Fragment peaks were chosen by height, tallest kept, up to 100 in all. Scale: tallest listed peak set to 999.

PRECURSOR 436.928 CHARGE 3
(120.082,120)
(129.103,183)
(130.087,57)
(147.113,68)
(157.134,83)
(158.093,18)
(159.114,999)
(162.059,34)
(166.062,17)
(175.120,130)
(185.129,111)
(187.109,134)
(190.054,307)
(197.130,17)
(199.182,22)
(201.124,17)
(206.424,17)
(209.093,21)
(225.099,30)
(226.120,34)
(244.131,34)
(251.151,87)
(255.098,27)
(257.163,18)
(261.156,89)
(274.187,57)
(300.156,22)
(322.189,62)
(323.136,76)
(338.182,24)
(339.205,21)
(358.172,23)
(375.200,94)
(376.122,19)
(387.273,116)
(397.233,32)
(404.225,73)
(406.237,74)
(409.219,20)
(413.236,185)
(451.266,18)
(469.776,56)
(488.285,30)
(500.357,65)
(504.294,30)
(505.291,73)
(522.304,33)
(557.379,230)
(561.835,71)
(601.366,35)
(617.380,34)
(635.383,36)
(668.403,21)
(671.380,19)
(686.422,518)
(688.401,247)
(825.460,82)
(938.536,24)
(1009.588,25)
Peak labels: 159.114 a2+, 688.401 y6+, 413.236 y7++, 129.103 y1-H2O+, 187.109 b2+, 185.129 internal-IA, 375.200 y3+, 261.156 y2+, 251.151 internal-LH, 157.134 internal-IA-CO, 825.460 y7+, 404.225 y7-H2O++, 505.291 y9++, 561.835 y10++, 147.113 y1+, 322.189 internal-ALH, 130.087 y1-NH3+, 469.776 y8++, 601.366 y5+, 244.131 y2-NH3+, 488.285 y4+, 225.099 internal-HS, 1009.588 y9+, 338.182 internal-LHS, 938.536 y8+, 358.172 y3-NH3+, 409.219 internal-ALHS, 671.380 y6-NH3+, 451.266 internal-LHSL, 201.124 internal-SL
Peptide call: SVIALHSLINNK - 0.99
Modified residues: none; Chemical formula: C58H101N17O17; Calculated monoisotopic mass: 1307.7561 Da; Share of listed intensity explained: 59%; Bonds covered: 10 of 11; Neutral mass: 1307.762 Da

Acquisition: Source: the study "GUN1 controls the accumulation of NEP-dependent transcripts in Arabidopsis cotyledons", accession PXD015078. Organism of origin: Arabidopsis thaliana. The sample: strain: Col-0; genotype: wild type; material: seedlings (cotyledons); treatment: lincomycin; time: 6 days after sowing; extract: soluble protein fraction. Proteins were proteolysed with trypsin. Acquired on Q Exactive.